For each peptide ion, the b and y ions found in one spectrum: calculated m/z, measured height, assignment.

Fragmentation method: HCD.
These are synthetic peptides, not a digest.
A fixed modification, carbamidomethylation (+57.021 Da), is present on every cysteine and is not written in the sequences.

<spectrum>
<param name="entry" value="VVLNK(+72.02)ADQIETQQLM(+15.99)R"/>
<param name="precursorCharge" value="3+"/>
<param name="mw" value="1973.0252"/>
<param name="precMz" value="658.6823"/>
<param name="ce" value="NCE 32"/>
<mz_values>175.119 199.144 312.228 313.697 322.154 346.181 396.705 406.729 426.271 435.238 470.759 517.769 563.297 626.387 639.311 691.356 697.424 770.404 792.403 888.451 900.464 921.446 940.510 1034.530 1053.594 1162.589 1348.653</mz_values>
<intensity_values>56.3 100.0 12.4 18.9 46.2 15.0 22.3 13.7 39.7 44.2 12.1 3.6 55.3 38.6 0.9 32.5 26.5 45.6 75.3 3.2 1.3 70.1 51.4 20.1 18.4 4.9 13.9</intensity_values>
<ann>"y1" "b2" "b3" "b5++" "y2" "y5++" "y6++" "b7++" "b4" "y3" "b8++" "y8++" "y4" "b5" "y10++" "y5" "b6" "b13++" "y6" "y14++" "b15++" "y7" "b8" "y8" "b9" "y9" "y11"</ann>
</spectrum>

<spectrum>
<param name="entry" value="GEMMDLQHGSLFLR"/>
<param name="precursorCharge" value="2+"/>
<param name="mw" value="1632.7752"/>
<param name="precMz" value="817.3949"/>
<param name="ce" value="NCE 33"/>
<mz_values>175.119 187.071 288.203 318.112 415.238 435.271 449.152 479.267 535.809 548.355 564.179 593.322 635.388 658.843 677.263 692.409 724.363 788.884 805.322 829.468 942.381 957.526 999.402 1070.611 1086.434 1185.637 1199.518 1316.678 1346.587 1447.719 1459.671</mz_values>
<intensity_values>21.9 26.7 7.7 30.5 15.4 11.6 2.7 1.5 7.7 6.0 8.8 9.5 10.4 10.2 6.7 79.4 12.2 1.4 1.6 100.0 6.1 54.9 2.0 32.8 1.7 47.1 2.9 22.1 3.8 7.6 1.8</intensity_values>
<ann>"y1" "b2" "y2" "b3" "y7++" "y3" "b4" "y8++" "y9++" "y4" "b5" "y10++" "y5" "y11++" "b6" "y6" "y12++" "y13++" "b7" "y7" "b8" "y8" "b9" "y9" "b10" "y10" "b11" "y11" "b12" "y12" "b13"</ann>
</spectrum>